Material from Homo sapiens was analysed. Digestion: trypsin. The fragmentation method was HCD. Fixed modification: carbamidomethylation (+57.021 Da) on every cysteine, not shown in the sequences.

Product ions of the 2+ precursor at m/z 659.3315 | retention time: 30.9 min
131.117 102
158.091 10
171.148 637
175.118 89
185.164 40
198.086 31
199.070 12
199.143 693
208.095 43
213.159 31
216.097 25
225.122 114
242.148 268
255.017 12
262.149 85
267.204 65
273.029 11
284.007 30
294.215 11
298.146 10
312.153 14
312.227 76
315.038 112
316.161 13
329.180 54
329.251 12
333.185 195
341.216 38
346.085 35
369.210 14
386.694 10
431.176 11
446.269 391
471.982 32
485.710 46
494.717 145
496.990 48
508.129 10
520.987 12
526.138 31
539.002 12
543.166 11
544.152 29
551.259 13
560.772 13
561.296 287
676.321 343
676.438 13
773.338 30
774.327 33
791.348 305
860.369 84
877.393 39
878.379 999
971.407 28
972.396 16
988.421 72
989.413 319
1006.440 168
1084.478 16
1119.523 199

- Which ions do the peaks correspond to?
  175.118 (y(1) +R); 262.149 (y(2) +S); 333.185 (y(3) +A); 446.269 (y(4) +I); 561.296 (y(5) +D); 676.321 (y(6) +D); 791.348 (y(7) +N(deam)); 878.379 (y(8) +S); 1006.440 (y(9) +Q); 1119.523 (y(10) +I); 199.143 (b(2) +VV); 312.227 (b(3) +I); 158.091 (y(1)-NH3); 316.161 (y(3)-NH3); 773.338 (y(7)-H2O); 774.327 (y(7)-NH3); 860.369 (y(8)-H2O); 431.176 (y(8)-NH3 2+); 988.421 (y(9)-H2O); 989.413 (y(9)-NH3); 494.717 (y(9)-H2O 2+); 551.259 (y(10)-H2O 2+); 294.215 (b(3)-H2O); 171.148 (a(2)); 185.164 (VI-CO internal); 198.086 (QS-H2O internal); 213.159 (VI internal); 216.097 (QS internal); 242.148 (IQ internal); 329.180 (IQS internal); 341.216 (VIQ internal); 346.085 (N(deam)DD internal)

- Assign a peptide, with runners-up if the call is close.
  VVIQSN(deam)DDIASR
Match confidence: high

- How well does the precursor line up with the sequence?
  The computed m/z is 659.3359; the error is therefore -6.6 ppm.